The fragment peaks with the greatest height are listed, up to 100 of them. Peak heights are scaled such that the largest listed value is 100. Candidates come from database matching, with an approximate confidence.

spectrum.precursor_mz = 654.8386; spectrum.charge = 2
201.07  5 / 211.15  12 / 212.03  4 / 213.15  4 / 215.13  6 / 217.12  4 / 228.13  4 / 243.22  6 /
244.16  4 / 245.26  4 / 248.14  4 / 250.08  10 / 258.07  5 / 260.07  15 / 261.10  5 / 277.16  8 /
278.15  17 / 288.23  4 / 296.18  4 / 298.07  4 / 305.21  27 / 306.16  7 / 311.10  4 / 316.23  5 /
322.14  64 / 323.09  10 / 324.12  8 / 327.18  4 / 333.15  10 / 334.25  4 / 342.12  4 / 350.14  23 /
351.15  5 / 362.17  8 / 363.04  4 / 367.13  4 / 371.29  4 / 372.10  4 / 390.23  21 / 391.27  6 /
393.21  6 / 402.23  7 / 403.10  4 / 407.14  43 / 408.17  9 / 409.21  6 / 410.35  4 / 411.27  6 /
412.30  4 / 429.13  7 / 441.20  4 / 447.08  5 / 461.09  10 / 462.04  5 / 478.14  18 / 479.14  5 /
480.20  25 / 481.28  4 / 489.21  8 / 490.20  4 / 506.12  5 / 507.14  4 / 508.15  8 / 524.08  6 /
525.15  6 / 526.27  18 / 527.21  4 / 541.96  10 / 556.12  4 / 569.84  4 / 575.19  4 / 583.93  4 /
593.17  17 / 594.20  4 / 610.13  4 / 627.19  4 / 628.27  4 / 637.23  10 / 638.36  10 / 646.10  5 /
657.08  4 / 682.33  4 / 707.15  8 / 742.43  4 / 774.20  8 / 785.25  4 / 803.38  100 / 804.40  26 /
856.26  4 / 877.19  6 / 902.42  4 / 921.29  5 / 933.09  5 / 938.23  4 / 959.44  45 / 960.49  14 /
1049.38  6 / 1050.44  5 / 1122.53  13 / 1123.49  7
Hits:
  WYGVPIISDMK, 0.99
Modifications: none; Matched intensity: 50%; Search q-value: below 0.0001; Source protein: Nitric oxide synthase oxygenase (nos, O34453); Protein positions: 212-222; Protein's organism: Bacillus subtilis
Fragment annotation:
260.07  y2-H2O
278.15  y2
322.14  a2
350.14  b2
351.15  b2 13C
393.21  y3
407.14  b3
408.17  b3 13C
478.14  a4
480.20  y4
481.28  y4 13C
489.21  b4-NH3
506.12  b4
593.17  y5
594.20  y5 13C
803.38  y7
804.40  y7 13C
902.42  y8
959.44  y9
960.49  y9 13C
1122.53  y10
1123.49  y10 13C

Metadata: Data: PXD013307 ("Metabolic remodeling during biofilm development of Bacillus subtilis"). Sample: Bacillus subtilis subsp. subtilis NCIB 3610 = ATCC 6051 = DSM 10. Conditions of this sample: strain: NCIB 3610; material: pellicle biofilm cells; time: 32 h. Digest: trypsin. The fragments were produced by HCD. Fragment masses are of low resolution, good to about 0.5 m/z.